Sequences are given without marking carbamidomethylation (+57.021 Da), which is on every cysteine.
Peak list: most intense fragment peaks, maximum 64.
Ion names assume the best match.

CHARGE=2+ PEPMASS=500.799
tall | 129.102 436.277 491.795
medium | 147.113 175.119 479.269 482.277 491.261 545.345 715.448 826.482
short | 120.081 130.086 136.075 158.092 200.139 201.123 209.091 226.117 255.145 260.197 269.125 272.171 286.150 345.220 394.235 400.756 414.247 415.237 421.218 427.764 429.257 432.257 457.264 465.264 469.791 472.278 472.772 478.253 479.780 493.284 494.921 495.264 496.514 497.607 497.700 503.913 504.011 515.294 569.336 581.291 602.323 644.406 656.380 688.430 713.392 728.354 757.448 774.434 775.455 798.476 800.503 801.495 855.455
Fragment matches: y(1)-NH3 (158.092), y(1) (175.119), int LS (201.123), b(2)-NH3 (269.125), b(2) (286.150), y(3) (345.220), y(4)-H2O (414.247), y(4)-NH3 (415.237), y(8)-NH3^2+ (427.764), y(4) (432.257), y(8)^2+ (436.277), precursor-H2O^2+ (491.795), y(5) (545.345), b(5) (569.336), y(6) (644.406), b(6) (656.380), b(7) (713.392), y(7) (715.448), b(8) (826.482)
Rank 1: ERAVLSGLR, very strong, 99%
Cleavages seen: 8 of 8

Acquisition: Sample details: run type: standard. Acquired with HCD fragmentation. The sample consists of synthetic peptides.